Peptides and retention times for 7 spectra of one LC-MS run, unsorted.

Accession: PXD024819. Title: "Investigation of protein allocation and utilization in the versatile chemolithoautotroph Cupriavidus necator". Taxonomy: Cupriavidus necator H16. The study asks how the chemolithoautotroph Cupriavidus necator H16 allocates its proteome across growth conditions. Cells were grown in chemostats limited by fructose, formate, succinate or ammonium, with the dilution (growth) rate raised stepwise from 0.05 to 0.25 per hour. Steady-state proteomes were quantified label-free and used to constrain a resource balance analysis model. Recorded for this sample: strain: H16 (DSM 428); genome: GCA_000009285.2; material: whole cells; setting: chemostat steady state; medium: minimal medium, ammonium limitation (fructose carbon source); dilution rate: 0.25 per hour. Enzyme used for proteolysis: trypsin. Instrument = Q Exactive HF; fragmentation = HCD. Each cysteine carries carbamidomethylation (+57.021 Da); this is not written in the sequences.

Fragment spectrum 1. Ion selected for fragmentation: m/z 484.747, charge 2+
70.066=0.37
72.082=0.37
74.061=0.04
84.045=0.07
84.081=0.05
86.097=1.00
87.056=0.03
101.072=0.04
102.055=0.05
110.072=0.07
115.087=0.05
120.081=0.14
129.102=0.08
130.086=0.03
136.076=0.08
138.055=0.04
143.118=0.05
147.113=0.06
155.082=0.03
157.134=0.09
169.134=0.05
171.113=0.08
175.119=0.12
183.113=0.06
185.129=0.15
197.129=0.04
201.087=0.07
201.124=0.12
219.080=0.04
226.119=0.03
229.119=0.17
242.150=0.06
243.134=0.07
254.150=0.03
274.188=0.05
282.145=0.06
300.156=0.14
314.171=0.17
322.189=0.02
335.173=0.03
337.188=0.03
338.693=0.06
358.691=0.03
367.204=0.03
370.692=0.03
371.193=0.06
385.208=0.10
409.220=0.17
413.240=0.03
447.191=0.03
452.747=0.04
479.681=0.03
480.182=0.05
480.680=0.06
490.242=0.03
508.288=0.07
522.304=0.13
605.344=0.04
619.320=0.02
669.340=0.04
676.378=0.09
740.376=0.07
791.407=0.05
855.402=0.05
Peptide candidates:
* LDAM[+15.9949]ISFR | 0.99
Assignments: 86.097 -> imm. L/I, 120.081 -> imm. F, 175.119 -> y1, 201.124 -> a2, 219.080 -> int(AM[+15.9949]), 229.119 -> b2, 282.145 -> b3-H2O, 300.156 -> b3, 322.189 -> y2, 335.173 -> y5++, 338.693 -> y6-CH4SO++, 370.692 -> y6++, 409.220 -> y3, 447.191 -> b4, 452.747 -> precursor-CH4SO++, 522.304 -> y4, 605.344 -> y5-CH4SO, 669.340 -> y5, 676.378 -> y6-CH4SO, 740.376 -> y6, 791.407 -> y7-CH4SO, 855.402 -> y7
Eluted at 37.4 min

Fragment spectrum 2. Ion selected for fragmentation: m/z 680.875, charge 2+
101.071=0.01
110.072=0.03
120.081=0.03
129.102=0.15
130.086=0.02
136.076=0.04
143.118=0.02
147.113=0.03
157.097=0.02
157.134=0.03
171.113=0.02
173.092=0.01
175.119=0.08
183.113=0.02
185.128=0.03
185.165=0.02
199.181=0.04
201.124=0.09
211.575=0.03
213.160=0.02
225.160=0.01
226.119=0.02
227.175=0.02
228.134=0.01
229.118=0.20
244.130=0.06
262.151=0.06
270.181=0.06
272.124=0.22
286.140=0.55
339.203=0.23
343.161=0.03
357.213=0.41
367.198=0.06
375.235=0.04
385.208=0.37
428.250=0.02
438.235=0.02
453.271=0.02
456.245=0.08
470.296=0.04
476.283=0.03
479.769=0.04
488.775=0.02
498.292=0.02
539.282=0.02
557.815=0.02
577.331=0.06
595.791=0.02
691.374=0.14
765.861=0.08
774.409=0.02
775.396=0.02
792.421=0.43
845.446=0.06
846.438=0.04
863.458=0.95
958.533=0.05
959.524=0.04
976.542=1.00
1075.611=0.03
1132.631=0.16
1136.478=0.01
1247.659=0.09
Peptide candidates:
* IDGVIATNTTISR | 0.99
Assignments: 129.102 -> int(GV-CO), 157.097 -> int(GV), 157.134 -> int(IA-CO), 173.092 -> int(AT), 175.119 -> y1, 185.128 -> int(IA), 185.165 -> int(VI-CO), 201.124 -> a2, 213.160 -> int(VI), 229.118 -> b2, 262.151 -> y2, 270.181 -> int(GVI), 272.124 -> int(DGV), 286.140 -> b3, 357.213 -> a4, 367.198 -> b4-H2O, 375.235 -> y3, 385.208 -> b4, 470.296 -> a5, 476.283 -> y4, 479.769 -> y9-H2O++, 488.775 -> y9++, 498.292 -> b5, 557.815 -> y11-H2O++, 577.331 -> y5, 691.374 -> y6, 774.409 -> y7-H2O, 775.396 -> y7-NH3, 792.421 -> y7, 845.446 -> y8-H2O, 846.438 -> y8-NH3, 863.458 -> y8, 958.533 -> y9-H2O, 959.524 -> y9-NH3, 976.542 -> y9, 1075.611 -> y10, 1132.631 -> y11, 1247.659 -> y12
Eluted at 34.3 min

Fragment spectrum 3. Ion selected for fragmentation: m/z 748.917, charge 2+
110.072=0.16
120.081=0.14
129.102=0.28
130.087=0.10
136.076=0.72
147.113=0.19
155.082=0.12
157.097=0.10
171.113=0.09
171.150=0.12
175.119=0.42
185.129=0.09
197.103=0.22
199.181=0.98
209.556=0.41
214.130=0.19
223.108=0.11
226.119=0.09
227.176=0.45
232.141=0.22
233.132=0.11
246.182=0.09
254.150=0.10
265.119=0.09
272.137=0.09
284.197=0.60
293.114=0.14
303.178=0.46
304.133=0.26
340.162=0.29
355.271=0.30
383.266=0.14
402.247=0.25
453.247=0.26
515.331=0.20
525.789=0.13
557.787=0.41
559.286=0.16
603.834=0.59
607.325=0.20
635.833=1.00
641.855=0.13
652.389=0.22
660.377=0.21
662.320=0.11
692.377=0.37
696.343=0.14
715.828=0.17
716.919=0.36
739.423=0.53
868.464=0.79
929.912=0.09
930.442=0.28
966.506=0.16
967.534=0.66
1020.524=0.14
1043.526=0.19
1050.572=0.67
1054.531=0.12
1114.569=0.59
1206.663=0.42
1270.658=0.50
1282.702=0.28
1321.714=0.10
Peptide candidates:
* IIGVM[+15.9949]VESHLVAGR | 0.99
Assignments: 110.072 -> imm. H, 129.102 -> int(GV-CO), 157.097 -> int(GV), 171.113 -> int(IG), 175.119 -> y1, 199.181 -> a2, 214.130 -> y2-H2O, 227.176 -> b2, 232.141 -> y2, 284.197 -> b3, 303.178 -> y3, 304.133 -> int(GVM[+15.9949]), 355.271 -> a4, 383.266 -> b4, 402.247 -> y4, 515.331 -> y5, 525.789 -> y10-CH4SO++, 557.787 -> y10++, 603.834 -> y12-CH4SO++, 607.325 -> y11++, 635.833 -> y12++, 652.389 -> y6, 660.377 -> y13-CH4SO++, 692.377 -> y13++, 716.919 -> precursor-CH4SO++, 739.423 -> y7, 868.464 -> y8, 967.534 -> y9, 1050.572 -> y10-CH4SO, 1114.569 -> y10, 1206.663 -> y12-CH4SO, 1270.658 -> y12
Eluted at 36.7 min

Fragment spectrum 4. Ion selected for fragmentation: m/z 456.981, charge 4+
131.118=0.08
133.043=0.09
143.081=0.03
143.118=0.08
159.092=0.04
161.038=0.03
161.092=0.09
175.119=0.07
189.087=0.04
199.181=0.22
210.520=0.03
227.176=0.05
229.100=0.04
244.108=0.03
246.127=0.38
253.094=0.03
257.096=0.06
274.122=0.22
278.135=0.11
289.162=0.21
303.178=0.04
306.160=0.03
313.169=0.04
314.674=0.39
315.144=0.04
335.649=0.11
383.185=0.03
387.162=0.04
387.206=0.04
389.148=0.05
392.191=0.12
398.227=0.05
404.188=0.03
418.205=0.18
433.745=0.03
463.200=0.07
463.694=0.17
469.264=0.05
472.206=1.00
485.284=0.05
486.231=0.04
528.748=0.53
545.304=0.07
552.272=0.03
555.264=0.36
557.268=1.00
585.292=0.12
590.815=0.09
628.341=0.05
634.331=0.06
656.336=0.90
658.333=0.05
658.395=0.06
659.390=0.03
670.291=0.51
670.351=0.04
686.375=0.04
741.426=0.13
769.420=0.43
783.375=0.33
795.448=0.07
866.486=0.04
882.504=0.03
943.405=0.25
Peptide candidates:
* AVRDDVLICIDHEGGR | 0.99
Assignments: 133.043 -> imm. C(cam), 143.118 -> a2, 175.119 -> y1, 199.181 -> int(LI-CO), 227.176 -> int(LI), 246.127 -> int(IC-CO), 253.094 -> int(DH), 274.122 -> int(IC), 278.135 -> y5++, 289.162 -> y3, 315.144 -> y8+++, 335.649 -> y6++, 383.185 -> y7-H2O++, 387.162 -> int(RDD), 387.206 -> int(LIC), 389.148 -> int(CID), 392.191 -> y7++, 418.205 -> y4, 463.200 -> y8-H2O++, 463.694 -> y8-NH3++, 472.206 -> y8++, 486.231 -> int(VRDD), 528.748 -> y9++, 552.272 -> y14+++, 555.264 -> y5, 557.268 -> b5, 585.292 -> y10++, 628.341 -> a6, 656.336 -> b6, 670.291 -> y6, 741.426 -> a7, 769.420 -> b7, 783.375 -> y7, 882.504 -> b8, 943.405 -> y8
Eluted at 33.4 min

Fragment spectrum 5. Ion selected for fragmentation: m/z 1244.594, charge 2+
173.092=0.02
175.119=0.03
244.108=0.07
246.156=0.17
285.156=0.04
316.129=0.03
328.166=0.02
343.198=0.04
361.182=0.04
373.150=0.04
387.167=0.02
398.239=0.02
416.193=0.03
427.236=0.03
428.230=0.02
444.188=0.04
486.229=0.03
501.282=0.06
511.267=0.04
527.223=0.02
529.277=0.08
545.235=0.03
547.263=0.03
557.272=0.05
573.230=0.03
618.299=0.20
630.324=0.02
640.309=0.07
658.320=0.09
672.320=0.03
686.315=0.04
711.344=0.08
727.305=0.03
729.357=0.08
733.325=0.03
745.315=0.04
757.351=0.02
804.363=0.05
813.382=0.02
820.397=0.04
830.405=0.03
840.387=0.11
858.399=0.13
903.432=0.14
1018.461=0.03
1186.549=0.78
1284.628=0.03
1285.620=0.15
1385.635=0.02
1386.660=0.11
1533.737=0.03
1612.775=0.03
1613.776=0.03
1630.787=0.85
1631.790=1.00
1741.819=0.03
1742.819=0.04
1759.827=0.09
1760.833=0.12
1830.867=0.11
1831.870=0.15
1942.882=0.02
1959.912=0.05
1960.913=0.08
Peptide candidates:
* TALGWEAEPFTVPADVADAWDAR | 0.99
Assignments: 173.092 -> b2, 175.119 -> y1, 244.108 -> int(GW), 246.156 -> y2, 316.129 -> int(WE), 343.198 -> b4, 361.182 -> y3, 373.150 -> int(GWE), 387.167 -> int(WEA), 428.230 -> int(ALGW), 444.188 -> int(GWEA), 501.282 -> a5, 511.267 -> b5-H2O, 529.277 -> b5, 547.263 -> y4, 618.299 -> y5, 630.324 -> a6, 640.309 -> b6-H2O, 658.320 -> b6, 711.344 -> b7-H2O, 729.357 -> b7, 733.325 -> y6, 804.363 -> y7, 830.405 -> a8, 840.387 -> b8-H2O, 858.399 -> b8, 903.432 -> y8, 1018.461 -> y9, 1186.549 -> y11, 1284.628 -> b12-H2O, 1285.620 -> y12, 1386.660 -> y13, 1533.737 -> y14, 1612.775 -> y15-H2O, 1613.776 -> y15-H2O isotope, 1630.787 -> y15, 1631.790 -> y15 isotope, 1741.819 -> y16-H2O, 1742.819 -> y16-H2O isotope, 1759.827 -> y16, 1760.833 -> y16 isotope, 1830.867 -> y17, 1831.870 -> y17 isotope, 1942.882 -> y18-NH3, 1959.912 -> y18, 1960.913 -> y18 isotope
Eluted at 66.4 min

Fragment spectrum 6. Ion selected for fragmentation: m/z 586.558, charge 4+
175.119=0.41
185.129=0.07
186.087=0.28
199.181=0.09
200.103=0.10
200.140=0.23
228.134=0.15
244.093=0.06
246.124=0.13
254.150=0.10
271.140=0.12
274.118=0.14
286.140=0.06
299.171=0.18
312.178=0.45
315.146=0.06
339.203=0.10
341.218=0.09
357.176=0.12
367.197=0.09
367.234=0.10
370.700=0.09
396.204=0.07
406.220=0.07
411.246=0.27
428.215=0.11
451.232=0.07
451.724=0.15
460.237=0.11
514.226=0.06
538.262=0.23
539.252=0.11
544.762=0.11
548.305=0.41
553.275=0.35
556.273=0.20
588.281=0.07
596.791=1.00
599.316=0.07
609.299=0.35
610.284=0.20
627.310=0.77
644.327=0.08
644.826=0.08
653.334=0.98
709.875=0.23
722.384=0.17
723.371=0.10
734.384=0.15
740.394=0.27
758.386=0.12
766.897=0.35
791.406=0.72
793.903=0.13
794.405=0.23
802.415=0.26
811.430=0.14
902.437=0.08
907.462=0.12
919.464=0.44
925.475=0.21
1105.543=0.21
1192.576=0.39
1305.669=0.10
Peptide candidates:
* QAALGDALANLLSWQGWHVHR | 0.99
Assignments: 175.119 -> y1, 185.129 -> int(AL), 186.087 -> int(AN), 200.103 -> b2, 200.140 -> int(NL-CO), 228.134 -> int(NL), 244.093 -> int(GDA), 246.124 -> int(SW-CO), 271.140 -> b3, 274.118 -> int(SW), 286.140 -> int(LGD), 299.171 -> int(LAN), 312.178 -> y2, 315.146 -> int(WQ), 341.218 -> int(NLL), 357.176 -> int(ALGD), 367.197 -> b4-NH3, 396.204 -> y6++, 411.246 -> y3, 451.724 -> y7-NH3++, 460.237 -> y7++, 538.262 -> b6-H2O, 539.252 -> b6-NH3, 544.762 -> y8-NH3++, 548.305 -> y4, 553.275 -> y8++, 556.273 -> b6, 588.281 -> y9-NH3++, 596.791 -> y9++, 599.316 -> a7, 609.299 -> b7-H2O, 610.284 -> b7-NH3, 627.310 -> b7, 644.327 -> y10-H2O++, 644.826 -> y10-NH3++, 653.334 -> y10++, 709.875 -> y11++, 722.384 -> b8-H2O, 723.371 -> b8-NH3, 734.384 -> y5, 740.394 -> b8, 758.386 -> y12-NH3++, 766.897 -> y12++, 791.406 -> y6, 793.903 -> y13-NH3++, 794.405 -> b9-NH3, 802.415 -> y13++, 811.430 -> b9, 902.437 -> y7-NH3, 907.462 -> b10-H2O, 919.464 -> y7, 925.475 -> b10, 1105.543 -> y8, 1192.576 -> y9, 1305.669 -> y10
Eluted at 62.3 min

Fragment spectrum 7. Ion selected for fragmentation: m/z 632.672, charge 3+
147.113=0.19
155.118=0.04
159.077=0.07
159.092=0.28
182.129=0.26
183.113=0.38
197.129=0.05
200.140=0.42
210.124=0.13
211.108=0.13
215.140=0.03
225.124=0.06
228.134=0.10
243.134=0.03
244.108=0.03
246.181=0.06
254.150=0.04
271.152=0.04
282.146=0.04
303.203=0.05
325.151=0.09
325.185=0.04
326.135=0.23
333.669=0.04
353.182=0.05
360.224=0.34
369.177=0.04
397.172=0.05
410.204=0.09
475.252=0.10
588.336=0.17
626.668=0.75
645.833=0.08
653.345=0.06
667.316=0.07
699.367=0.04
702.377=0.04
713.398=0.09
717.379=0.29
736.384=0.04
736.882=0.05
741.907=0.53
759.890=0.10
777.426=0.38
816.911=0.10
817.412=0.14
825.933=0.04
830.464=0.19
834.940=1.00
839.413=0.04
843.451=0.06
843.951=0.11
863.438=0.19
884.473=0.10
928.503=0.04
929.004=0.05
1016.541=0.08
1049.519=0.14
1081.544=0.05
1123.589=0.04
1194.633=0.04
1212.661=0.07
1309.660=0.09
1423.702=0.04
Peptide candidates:
* QVDAGGRPVWLEIDGGVK | 0.99
Assignments: 147.113 -> y1, 159.092 -> imm. W, 197.129 -> int(PV), 200.140 -> a2, 210.124 -> b2-H2O, 211.108 -> b2-NH3, 215.140 -> int(LE-CO), 225.124 -> int(LE-H2O), 228.134 -> b2, 243.134 -> int(LE), 246.181 -> y2, 271.152 -> int(GGR), 303.203 -> y3, 325.151 -> b3-H2O, 326.135 -> b3-NH3, 333.669 -> b7-H2O++, 360.224 -> y4, 397.172 -> b4-NH3, 475.252 -> y5, 588.336 -> y6, 626.668 -> precursor-H2O+++, 645.833 -> b12-H2O++, 667.316 -> b7-NH3, 699.367 -> y7-H2O, 702.377 -> b13-H2O++, 713.398 -> y13++, 717.379 -> y7, 741.907 -> y14++, 759.890 -> b14-H2O++, 777.426 -> y15++, 816.911 -> b16-H2O++, 817.412 -> b16-H2O++ isotope, 825.933 -> y16-H2O++, 830.464 -> y8, 834.940 -> y16++, 863.438 -> b9-NH3, 884.473 -> y17++, 1016.541 -> y9, 1049.519 -> b10-NH3, 1212.661 -> y11
Eluted at 44.6 min